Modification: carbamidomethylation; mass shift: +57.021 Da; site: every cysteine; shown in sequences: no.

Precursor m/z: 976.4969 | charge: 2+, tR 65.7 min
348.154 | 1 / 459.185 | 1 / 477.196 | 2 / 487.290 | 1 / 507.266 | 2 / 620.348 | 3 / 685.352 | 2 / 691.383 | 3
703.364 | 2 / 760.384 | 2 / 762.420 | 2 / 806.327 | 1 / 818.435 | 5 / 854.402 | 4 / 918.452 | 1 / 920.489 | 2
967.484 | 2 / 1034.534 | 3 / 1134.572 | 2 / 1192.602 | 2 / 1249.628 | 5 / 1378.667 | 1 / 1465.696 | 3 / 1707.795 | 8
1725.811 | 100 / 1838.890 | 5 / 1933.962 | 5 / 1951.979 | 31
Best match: ILPYSEGGTNTGAALNFAR, 99%
Modified residues: none
Formula: C86H134N24O28
Calculated monoisotopic mass: 1950.9799 Da
Mass error: -0.4 ppm
Explained intensity: 93%
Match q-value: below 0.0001
Stretches of unproven order: P3-Y4, G8-T9, T11-G12, N16-R19
Assignments:
1725.811 → y17
1951.979 → p
1707.795 → y17-18
1838.890 → y18
1249.628 → y13
854.402 → y17-18^2+
1465.696 → y15
691.383 → y6
1034.534 → y10
620.348 → y5
920.489 → y9
967.484 → p-18^2+
703.364 → b6
507.266 → y4
477.196 → int PYSE
760.384 → b7
685.352 → b6-18
1192.602 → y12
762.420 → y7
1378.667 → y14
487.290 → b4
918.452 → b9
348.154 → int PYS

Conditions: Protease used: trypsin. Run on timsTOF Pro.